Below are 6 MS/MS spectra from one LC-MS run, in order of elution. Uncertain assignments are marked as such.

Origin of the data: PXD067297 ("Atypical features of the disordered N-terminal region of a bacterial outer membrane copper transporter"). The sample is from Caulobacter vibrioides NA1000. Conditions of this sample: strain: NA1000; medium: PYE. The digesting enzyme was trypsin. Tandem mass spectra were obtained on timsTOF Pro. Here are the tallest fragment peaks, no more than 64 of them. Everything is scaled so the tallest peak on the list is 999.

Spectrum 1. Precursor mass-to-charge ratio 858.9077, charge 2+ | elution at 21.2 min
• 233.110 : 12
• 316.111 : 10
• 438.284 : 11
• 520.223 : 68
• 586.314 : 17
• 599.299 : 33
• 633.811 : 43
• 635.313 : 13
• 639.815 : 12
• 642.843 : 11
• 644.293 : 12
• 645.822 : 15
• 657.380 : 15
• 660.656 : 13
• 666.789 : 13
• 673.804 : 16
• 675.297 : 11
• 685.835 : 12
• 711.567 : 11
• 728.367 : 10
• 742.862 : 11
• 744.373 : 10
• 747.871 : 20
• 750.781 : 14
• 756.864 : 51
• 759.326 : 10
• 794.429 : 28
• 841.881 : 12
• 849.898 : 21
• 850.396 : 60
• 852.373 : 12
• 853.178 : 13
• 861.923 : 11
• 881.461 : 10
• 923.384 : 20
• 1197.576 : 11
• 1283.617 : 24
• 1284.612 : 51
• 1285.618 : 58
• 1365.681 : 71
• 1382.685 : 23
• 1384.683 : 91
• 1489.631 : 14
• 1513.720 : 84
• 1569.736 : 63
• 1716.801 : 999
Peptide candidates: {"KVVQMAHSC(cam)GVSVEGE": "secure"}
Monoisotopic mass: 1715.7971 Da
Precursor error: +2.2 ppm
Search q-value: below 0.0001
Species: Caulobacter vibrioides
Peptide ends: one end was not made by the enzyme
Stretches of unproven order: K1-V2, V3-A6, C9-V11, V13-E14
Fragment assignments: y3-18 316.11; y5 520.22; b11^2 599.30; b12-18^2 633.81; b6 657.38; b14^2 756.86; b7 794.43; p-18^2 849.90; p-17^2 850.40; b8 881.46; y9 923.38; b11 1197.58; b12 1284.61; b12 M+1 1285.62; b13-18 1365.68; y14 1489.63; b15 1569.74; p 1716.80

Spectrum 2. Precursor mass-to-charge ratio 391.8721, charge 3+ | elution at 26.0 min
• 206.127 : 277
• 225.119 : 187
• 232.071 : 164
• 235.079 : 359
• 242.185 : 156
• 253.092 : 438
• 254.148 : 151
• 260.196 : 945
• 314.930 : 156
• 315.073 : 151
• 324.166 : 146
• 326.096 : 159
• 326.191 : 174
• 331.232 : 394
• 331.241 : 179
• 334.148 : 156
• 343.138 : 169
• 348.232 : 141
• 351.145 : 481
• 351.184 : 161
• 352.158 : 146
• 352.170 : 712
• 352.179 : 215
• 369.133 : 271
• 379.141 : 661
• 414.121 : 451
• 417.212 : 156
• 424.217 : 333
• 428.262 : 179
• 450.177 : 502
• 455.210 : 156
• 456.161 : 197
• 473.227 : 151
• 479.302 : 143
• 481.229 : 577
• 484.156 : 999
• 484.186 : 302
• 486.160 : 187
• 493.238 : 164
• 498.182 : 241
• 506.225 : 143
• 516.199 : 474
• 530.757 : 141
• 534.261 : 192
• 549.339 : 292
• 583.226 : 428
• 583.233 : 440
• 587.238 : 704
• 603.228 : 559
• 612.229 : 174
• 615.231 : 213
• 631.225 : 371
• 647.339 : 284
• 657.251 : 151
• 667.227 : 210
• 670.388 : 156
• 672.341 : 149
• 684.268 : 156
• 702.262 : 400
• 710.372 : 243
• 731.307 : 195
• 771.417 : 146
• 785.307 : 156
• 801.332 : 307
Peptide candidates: {"LVDHC(cam)AFALK": "favoured"}
Fragment assignments: y2-18 242.19; y2 260.20; y3 331.23; y8^2 481.23; y5 549.34

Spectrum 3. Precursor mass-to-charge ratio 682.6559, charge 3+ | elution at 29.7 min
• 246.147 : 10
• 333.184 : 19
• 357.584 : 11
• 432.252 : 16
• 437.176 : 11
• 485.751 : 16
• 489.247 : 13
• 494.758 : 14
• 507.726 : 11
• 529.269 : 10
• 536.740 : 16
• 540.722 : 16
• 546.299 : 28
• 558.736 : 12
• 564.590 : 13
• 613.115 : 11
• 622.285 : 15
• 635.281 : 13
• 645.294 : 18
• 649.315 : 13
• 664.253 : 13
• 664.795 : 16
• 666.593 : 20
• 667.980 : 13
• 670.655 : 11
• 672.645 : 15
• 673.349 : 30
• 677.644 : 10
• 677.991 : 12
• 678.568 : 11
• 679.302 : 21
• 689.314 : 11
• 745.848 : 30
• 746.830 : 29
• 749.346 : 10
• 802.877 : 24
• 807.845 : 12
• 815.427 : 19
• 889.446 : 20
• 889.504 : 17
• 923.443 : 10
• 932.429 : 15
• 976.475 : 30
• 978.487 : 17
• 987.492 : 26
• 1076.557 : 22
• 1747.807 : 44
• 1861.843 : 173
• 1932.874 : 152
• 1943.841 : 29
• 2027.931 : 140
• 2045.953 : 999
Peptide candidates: {"LANGSIDYVVSTNQNVASR and a calcium ion in place of two protons (+37.947 Da), position not fixed by the fragments": "uncertain"}
Fragment assignments: y3 333.18; y4 432.25; y5-17 529.27; y5 546.30; y8 889.45; y9 976.48; y16 1747.81; y17 1861.84; y18 1932.87; p 2045.95

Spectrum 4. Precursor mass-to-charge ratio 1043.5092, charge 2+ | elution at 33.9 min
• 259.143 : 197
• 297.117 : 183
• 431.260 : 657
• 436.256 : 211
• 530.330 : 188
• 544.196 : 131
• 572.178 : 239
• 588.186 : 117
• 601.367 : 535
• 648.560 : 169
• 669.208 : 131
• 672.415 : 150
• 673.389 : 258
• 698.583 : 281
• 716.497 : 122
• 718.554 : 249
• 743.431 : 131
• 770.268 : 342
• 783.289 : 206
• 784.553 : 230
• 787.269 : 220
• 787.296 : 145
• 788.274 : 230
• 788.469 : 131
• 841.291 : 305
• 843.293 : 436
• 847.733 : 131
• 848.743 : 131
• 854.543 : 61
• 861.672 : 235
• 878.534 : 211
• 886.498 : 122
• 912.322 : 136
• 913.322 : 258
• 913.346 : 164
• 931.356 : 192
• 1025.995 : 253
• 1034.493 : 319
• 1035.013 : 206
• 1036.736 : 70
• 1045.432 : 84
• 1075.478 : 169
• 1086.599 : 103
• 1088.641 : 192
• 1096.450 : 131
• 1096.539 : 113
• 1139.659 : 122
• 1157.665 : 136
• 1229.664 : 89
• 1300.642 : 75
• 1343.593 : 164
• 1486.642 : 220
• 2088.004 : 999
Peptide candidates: {"QDNDDAQAAALQ(deam)TAAAVGVQK": "favoured", "QDNDDAQAAALQTAAAVGVQK as its M+1 isotope": "outside chance", "QDNDDAQ(deam)AAALQTAAAVGVQK": "outside chance"}
Species: Caulobacter vibrioides
Fragment assignments, taking the likeliest candidate: y4 431.26; y5 530.33; b5 588.19; y6 601.37; y7 672.42; y8 743.43; b7-17 770.27; b7 787.30; b8-17 841.29; b9-17 912.32; p-18^2 1034.49; p-17^2 1035.01; y11 1086.60; b11-17 1096.45; y12-18 1139.66; y12 1157.67; b13 1343.59

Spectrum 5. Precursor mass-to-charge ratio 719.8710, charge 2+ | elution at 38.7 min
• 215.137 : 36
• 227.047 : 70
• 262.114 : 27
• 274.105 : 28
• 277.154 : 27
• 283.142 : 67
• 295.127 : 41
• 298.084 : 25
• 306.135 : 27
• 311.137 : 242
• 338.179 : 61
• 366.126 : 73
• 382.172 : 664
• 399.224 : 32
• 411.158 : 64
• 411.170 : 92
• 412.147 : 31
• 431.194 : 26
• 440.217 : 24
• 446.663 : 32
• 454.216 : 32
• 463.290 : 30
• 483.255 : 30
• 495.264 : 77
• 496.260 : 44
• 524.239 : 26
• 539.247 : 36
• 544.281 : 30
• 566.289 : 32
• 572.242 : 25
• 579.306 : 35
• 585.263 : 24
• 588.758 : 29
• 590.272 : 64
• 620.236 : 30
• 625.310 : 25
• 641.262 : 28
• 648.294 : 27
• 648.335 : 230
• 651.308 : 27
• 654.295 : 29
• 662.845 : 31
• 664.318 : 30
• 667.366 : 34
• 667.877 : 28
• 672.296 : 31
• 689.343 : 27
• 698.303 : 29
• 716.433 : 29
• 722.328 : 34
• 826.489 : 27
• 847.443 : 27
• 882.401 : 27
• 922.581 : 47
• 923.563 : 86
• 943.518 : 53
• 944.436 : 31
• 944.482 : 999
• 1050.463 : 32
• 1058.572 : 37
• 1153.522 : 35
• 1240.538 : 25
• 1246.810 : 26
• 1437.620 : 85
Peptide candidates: {"FYALPQAPQ(deam)QFK": "outside chance", "FYALPQAPQQ(deam)FK": "outside chance"}
Same sequence; the site is what is uncertain.
Fragment assignments, taking the likeliest candidate: y2-17 277.15; a2 283.14; b2 311.14; b3 382.17; b4 495.26; y5 648.34; PQAPQ(deam)Q internal 651.31; y7 847.44; y8 944.48

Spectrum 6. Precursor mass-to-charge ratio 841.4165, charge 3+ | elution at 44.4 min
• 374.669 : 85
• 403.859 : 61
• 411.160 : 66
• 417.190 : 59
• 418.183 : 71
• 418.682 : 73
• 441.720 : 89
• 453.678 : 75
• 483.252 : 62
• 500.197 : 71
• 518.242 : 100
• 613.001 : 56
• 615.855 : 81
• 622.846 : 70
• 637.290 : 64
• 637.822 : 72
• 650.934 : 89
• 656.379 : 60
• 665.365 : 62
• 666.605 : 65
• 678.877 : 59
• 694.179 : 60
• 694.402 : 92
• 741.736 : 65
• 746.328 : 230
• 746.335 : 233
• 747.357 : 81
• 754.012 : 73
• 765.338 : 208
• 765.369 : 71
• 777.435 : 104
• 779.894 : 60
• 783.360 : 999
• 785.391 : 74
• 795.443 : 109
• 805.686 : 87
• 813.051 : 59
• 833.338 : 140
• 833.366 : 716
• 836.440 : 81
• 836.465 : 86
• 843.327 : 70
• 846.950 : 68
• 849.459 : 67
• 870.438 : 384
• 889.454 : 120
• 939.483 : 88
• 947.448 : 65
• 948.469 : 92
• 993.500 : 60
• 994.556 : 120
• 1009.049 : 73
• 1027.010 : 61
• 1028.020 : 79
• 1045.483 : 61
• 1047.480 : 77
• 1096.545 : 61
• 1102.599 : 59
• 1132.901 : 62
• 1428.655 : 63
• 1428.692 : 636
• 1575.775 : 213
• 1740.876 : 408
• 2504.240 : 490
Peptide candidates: {"AQ(deam)SNAPNVPLTPGVQTISPMPMDR": "outside chance", "AQSN(deam)APNVPLTPGVQTISPMPMDR": "outside chance", "AQSNAPN(deam)VPLTPGVQTISPMPMDR": "outside chance"}
Same sequence; the site is what is uncertain.
Species: Caulobacter vibrioides
Fragment assignments, taking the likeliest candidate: y7^2 417.19; y4 518.24; y11^2 637.82; y6 746.34; b8-18 765.34; y14^2 765.37; b8 783.36; y7 833.37; y16^2 870.44; b10 993.50; y9 1047.48; y13 1428.69